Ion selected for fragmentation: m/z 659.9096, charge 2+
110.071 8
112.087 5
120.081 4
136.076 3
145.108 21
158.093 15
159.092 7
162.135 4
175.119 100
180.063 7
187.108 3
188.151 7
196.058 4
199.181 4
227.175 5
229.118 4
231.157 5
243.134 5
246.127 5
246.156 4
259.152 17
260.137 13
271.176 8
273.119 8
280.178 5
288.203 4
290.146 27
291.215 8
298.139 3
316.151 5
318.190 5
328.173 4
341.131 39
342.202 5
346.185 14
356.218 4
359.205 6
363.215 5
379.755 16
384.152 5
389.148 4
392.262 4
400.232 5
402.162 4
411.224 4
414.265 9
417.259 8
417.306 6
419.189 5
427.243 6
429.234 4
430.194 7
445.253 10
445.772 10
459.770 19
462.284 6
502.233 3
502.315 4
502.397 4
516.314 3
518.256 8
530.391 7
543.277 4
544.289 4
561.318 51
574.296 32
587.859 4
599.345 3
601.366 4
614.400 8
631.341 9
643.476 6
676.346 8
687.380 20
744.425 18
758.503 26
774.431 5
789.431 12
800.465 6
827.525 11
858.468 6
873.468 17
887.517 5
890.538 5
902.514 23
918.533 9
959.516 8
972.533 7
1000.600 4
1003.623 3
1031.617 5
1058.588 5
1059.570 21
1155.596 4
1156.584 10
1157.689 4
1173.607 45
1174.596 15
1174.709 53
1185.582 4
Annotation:
y1 175.119
y2 288.203
y4 561.318
y5 676.346
y6 789.431
y7 902.514
b1 417.306
b2 530.391
b3 643.476
b4 758.503
b4^2 379.755
b5 918.533
b5^2 459.770
b6 1031.617
b6^2 516.314
y1-17 158.093
y2-17 271.176
y4-17 544.289
a2 502.397
a5 890.538
a6 1003.623
internal LID 342.202
internal IDC(+57.02) 389.148
internal LIDC(+57.02) 502.233
imm. R-17 112.087
cleaved tag 145.108
Peptide: (+144.10)-K(+144.10)LIDC(+57.02)ILR 99%
Elemental formula: C53[13C]6H107N15[15N]2O14S
Theoretical neutral mass: 1317.8046 Da
Intensity explained: 36%
Cleavages seen: 7 of 7
Source protein: Tektin-4 (Tekt4, Q149S1)
Residues: 280-287
Organism: Mus musculus
Neutral mass: 1317.805 Da
Order taken from the database: none

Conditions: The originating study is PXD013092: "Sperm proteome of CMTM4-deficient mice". Sample origin: Mus musculus. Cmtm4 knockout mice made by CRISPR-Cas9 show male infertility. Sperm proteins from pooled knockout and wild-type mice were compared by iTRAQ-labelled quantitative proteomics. Experimental condition: material: sperm; itraq mix: Cmtm4 knockout and wild type. The digestion used trypsin. The instrument in this experiment was Q Exactive.